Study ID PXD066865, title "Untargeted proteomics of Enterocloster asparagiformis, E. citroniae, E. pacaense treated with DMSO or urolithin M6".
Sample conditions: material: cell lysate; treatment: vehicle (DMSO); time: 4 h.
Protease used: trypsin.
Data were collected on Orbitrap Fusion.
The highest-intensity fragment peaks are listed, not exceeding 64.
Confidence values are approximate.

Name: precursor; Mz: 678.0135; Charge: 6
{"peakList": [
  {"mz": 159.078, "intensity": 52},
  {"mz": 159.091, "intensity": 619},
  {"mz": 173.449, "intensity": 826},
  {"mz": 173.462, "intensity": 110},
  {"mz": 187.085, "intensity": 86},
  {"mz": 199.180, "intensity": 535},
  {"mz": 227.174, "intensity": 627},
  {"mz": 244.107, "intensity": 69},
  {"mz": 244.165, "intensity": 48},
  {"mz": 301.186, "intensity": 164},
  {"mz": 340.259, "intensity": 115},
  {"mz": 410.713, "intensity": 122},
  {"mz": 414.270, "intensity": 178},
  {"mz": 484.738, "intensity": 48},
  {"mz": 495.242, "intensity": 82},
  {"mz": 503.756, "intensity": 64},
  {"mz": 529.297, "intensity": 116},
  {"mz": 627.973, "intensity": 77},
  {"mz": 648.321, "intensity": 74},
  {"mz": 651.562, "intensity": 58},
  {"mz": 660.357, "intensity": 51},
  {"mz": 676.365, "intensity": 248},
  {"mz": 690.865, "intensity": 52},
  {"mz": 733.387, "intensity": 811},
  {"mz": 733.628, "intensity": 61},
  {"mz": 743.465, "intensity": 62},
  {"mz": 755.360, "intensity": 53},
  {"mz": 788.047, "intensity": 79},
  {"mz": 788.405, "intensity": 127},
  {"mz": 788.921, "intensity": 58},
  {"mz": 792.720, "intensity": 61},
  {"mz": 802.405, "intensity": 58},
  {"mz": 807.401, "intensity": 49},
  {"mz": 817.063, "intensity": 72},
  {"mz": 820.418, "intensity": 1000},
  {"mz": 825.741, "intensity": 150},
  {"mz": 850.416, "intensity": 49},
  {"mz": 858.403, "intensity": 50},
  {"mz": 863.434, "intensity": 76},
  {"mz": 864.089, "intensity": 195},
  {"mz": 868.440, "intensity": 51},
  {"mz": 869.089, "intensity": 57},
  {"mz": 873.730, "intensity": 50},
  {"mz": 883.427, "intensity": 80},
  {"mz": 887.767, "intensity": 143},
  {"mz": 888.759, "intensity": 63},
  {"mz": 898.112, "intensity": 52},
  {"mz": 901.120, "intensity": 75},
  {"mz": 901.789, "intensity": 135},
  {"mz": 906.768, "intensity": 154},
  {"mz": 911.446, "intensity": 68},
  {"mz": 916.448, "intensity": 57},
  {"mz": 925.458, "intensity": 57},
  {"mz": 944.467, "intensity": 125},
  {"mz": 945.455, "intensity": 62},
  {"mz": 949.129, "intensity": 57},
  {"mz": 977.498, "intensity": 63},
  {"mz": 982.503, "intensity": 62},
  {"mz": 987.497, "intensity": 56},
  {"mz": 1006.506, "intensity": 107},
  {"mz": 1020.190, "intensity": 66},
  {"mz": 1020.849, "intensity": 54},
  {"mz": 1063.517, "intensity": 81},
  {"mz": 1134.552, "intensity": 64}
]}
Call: LLLPVDHVEGKEFSNDTEHKVVDVIDAGWSGFDIGPK
Chance of being right: 90%
Mods: none; Precursor mass error: -0.0 ppm; Cleavages seen: 12 of 36; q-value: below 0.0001
Marked peaks: [(244.17, "y2"), (301.19, "y3"), (414.27, "y4"), (529.30, "y5"), (676.37, "y6"), (733.39, "y7"), (820.42, "y8"), (410.71, "y8^2+"), (503.76, "y9^2+"), (1063.52, "y10"), (1134.55, "y11"), (227.17, "b2"), (340.26, "b3"), (802.41, "y8-H2O"), (495.24, "y9-NH3^2+"), (199.18, "a2"), (244.11, "internal-GW"), (159.09, "immonium W")]